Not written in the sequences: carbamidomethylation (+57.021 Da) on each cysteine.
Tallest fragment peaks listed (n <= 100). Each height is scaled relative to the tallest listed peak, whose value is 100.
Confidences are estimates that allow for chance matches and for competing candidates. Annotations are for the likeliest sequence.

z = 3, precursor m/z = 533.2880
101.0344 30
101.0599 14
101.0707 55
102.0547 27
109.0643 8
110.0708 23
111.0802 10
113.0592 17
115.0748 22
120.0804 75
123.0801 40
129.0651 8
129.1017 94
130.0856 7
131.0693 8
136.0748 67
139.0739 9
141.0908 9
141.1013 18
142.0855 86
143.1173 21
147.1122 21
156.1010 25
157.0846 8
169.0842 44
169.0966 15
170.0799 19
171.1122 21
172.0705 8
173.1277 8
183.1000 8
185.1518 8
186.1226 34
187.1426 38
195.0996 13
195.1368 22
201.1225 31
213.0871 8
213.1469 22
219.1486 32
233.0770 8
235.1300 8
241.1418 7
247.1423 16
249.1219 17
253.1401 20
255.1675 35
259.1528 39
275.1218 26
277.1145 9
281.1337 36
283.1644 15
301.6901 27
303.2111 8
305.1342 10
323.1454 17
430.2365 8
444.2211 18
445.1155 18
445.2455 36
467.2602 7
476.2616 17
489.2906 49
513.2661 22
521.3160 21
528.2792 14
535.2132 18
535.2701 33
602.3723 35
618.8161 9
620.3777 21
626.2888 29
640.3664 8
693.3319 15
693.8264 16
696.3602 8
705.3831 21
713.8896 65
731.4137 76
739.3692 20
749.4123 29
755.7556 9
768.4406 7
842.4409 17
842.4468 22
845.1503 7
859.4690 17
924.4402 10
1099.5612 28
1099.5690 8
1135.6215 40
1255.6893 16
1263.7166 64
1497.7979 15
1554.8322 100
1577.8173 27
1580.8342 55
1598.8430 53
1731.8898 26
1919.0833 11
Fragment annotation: 147.1122 (y1 +K) | 303.2111 (y2 +R) | 489.2906 (y3 +W) | 602.3723 (y4 +L) | 301.6901 (y4(2+)) | 731.4137 (y5 +E) | 859.4690 (y6 +Q) | 430.2365 (y6(2+)) | 1135.6215 (y8 +YI) | 1263.7166 (y9 +K) | 713.8896 (y10(2+) +Y) | 476.2616 (y10(3+)) | 1497.7979 (y11 +A) | 749.4123 (y11(2+)) | 101.0344 (b1 +[Carbamyl]-G) | 172.0705 (b2 +A) | 626.2888 (b5 +YKY) | 739.3692 (b6 +I) | 129.1017 (y1-18) | 130.0856 (y1-17) | 842.4468 (y6-17) | 705.3831 (y10-17(2+)) | 305.1342 (b5-17(2+)) | 101.0707 (imm(Q)) | 102.0547 (imm(E)) | 136.0748 (imm(Y))
Matches:
1. [Carbamyl]-GAYKYIQELWRK (85%)
Molecular formula: C75H112N20O19; Bond coverage: 11 of 11; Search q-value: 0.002; Protein match: Large ribosomal subunit protein eL15 (RPL15, P61313); Protein positions: 2-13; Protein's organism: Homo sapiens; Order not fixed by the main ion series: none

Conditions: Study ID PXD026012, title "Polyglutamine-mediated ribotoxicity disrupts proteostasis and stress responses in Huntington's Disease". Species listed for the study: Homo sapiens and Mus musculus. Experimental condition: method: HCD, Orbitrap MS/MS peak list (MaxQuant). enzyme=trypsin. Where isotope peaks gave a fragment's charge, it was converted to its singly charged m/z.